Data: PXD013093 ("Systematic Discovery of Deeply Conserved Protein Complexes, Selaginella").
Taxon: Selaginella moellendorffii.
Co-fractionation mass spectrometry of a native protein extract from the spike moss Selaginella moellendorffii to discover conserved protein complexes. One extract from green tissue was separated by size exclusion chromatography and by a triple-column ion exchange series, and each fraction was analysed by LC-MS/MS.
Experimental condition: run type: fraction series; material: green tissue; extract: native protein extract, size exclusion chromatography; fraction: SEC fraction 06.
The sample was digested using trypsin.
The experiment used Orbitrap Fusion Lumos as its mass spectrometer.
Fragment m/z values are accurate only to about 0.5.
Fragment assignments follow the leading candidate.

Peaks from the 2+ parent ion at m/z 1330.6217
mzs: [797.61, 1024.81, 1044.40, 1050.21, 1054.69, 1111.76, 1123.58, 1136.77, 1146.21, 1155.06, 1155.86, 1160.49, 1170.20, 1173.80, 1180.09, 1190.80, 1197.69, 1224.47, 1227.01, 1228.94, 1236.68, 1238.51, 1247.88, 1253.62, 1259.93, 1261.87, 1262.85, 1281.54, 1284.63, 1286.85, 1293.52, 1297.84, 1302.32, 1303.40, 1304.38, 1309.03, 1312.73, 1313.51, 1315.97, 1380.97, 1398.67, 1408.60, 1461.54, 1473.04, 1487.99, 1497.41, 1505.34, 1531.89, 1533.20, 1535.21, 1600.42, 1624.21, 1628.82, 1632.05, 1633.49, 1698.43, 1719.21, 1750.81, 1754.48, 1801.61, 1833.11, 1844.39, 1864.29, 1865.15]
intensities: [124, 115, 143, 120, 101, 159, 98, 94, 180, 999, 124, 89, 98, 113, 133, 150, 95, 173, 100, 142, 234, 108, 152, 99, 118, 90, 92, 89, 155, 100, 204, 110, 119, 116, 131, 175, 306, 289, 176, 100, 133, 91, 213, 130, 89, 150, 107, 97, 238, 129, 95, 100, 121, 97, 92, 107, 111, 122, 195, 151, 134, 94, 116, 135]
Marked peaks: y7 (797.61) | y10 (1111.76) | y11 (1224.47) | b16 (1750.81) | a11 (1160.49)
Ranked matches: {"(-17.03)-QLQPSEYNSGTFTLSNLGM(+15.99)FGVDR": "fairly high"}
Mods: cyclisation to pyroglutamate on the N-terminus and oxidation on M19; Monoisotopic mass: 2659.2224 Da; Mass error: +2.4 ppm; Intensity explained: 7%; Bonds covered: 4 of 23; Residues the ladder does not order: Q1-T13, S15-N16, G18-R24